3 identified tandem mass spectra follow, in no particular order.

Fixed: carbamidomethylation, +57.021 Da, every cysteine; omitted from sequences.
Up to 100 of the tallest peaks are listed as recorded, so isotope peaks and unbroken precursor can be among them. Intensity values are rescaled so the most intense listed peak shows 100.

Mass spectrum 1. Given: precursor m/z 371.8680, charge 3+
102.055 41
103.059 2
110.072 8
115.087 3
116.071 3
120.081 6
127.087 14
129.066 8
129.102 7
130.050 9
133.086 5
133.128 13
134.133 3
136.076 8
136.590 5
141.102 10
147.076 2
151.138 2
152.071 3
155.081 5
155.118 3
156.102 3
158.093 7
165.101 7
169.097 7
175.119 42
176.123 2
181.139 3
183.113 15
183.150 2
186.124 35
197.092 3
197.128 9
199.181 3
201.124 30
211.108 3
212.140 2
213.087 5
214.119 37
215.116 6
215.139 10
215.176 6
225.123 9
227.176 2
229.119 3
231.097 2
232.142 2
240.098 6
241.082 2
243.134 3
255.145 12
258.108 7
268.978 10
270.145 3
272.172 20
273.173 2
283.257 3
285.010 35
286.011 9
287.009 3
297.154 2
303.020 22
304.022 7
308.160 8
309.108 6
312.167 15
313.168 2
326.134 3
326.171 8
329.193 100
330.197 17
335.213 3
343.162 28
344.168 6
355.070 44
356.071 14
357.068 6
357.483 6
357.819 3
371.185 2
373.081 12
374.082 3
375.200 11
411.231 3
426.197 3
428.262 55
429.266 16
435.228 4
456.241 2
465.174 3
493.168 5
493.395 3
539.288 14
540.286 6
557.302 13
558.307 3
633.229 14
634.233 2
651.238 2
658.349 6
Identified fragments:
329.193 → y3
428.262 → y4
175.119 → y1
102.055 → imm. E
214.119 → b2
186.124 → a2
201.124 → int. VE-CO
343.162 → b3
272.172 → y2
330.197 → y3 isotope
429.266 → y4 isotope
312.167 → y3-NH3
127.087 → int. GP-CO
539.288 → b5-H2O
557.302 → p 2+
255.145 → y2-NH3
215.139 → int. LT
197.128 → int. LT-H2O
225.123 → int. EL-H2O
158.093 → y1-NH3
165.101 → y3 2+
344.168 → b3 isotope
540.286 → b5-H2O isotope
658.349 → y6
155.081 → int. GP
213.087 → int. TE-H2O
136.590 → y2 2+
229.119 → int. VE
411.231 → y4-NH3
243.134 → int. EL
326.134 → b3-NH3
211.108 → int. VE-H2O
197.092 → b2-NH3
176.123 → y1 isotope
231.097 → int. TE
313.168 → y3-NH3 isotope
273.173 → y2 isotope
103.059 → imm. E isotope
456.241 → b4
Plausible peptides:
  NVELTEVGPR (prob. 99%)

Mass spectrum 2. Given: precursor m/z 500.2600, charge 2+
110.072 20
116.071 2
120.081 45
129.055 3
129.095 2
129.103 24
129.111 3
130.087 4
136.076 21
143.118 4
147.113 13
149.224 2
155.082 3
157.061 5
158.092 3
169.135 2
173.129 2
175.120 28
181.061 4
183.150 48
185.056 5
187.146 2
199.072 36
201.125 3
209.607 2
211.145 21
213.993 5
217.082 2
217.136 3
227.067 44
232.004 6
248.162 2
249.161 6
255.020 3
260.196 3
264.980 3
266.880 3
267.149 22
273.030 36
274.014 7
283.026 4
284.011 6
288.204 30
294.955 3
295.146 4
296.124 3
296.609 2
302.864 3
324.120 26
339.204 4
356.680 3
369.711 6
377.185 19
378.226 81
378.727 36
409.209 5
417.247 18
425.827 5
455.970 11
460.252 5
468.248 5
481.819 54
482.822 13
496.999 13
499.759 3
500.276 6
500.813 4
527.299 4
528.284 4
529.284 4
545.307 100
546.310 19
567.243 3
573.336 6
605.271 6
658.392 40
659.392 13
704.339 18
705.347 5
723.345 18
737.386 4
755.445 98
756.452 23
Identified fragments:
545.307 → y4
755.445 → y6
378.226 → y6 2+
183.150 → int. PI-CO
227.067 → b2-H2O
658.392 → y5
378.727 → y6 2+ isotope
288.204 → y2
175.120 → y1
324.120 → b3-H2O
756.452 → y6 isotope
211.145 → int. PI
546.310 → y4 isotope
417.247 → y3
659.392 → y5 isotope
369.711 → y6-NH3 2+
468.248 → int. PIQE
528.284 → y4-NH3
527.299 → y4-H2O
339.204 → int. PIQ
158.092 → y1-NH3
217.082 → a2
Plausible peptides:
  [+42.0106]-SDPIQEIR (prob. 99%)

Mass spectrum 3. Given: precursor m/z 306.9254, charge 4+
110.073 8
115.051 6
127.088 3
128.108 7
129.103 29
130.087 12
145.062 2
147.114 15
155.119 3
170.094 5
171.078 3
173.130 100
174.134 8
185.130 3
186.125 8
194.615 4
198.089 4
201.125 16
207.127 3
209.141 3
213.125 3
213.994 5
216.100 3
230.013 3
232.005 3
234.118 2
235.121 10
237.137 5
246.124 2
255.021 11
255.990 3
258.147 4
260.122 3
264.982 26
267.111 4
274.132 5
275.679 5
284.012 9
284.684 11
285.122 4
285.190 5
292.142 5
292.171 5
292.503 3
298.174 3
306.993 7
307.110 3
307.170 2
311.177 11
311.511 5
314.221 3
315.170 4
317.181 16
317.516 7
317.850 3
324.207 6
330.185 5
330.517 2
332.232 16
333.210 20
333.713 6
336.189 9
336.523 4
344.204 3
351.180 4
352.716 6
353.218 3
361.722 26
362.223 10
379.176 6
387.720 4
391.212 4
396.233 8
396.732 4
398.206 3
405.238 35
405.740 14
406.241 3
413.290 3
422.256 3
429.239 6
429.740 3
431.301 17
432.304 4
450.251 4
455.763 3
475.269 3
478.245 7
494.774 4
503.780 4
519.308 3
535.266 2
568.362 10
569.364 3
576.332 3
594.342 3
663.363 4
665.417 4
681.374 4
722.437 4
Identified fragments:
173.130 → a2
405.238 → y8 2+
129.103 → y1-H2O
361.722 → y7 2+
333.210 → y6 2+
431.301 → y4
201.125 → b2
332.232 → y3
147.114 → y1
405.740 → y8 2+ isotope
130.087 → y1-NH3
284.684 → y5 2+
568.362 → y5
362.223 → y7 2+ isotope
235.121 → int. PH
396.233 → y8-H2O 2+
186.125 → int. GK
174.134 → a2 isotope
110.073 → imm. H
333.713 → y6 2+ isotope
115.051 → int. GG
379.176 → int. SGPH
237.137 → int. HV
292.142 → int. GPH
258.147 → b3
665.417 → y6
391.212 → int. GPHV
396.732 → y8-H2O 2+ isotope
722.437 → y7
503.780 → y11-H2O 2+
198.089 → int. GGT-H2O
432.304 → y4 isotope
315.170 → b4
406.241 → y8 2+ 2nd isotope
422.256 → int. HVGK
455.763 → y9 2+
475.269 → y10-H2O 2+
209.141 → int. HV-CO
569.364 → y5 isotope
314.221 → y3-H2O
519.308 → int. PHVGK
216.100 → int. GGT
398.206 → b5-H2O
413.290 → y4-H2O
207.127 → int. PH-CO
145.062 → int. SG
Plausible peptides:
  SIGGTSGPHVGKK (prob. 99%)

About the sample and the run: The sample is from Homo sapiens. Enzyme used for proteolysis: trypsin. The fragmentation method was HCD.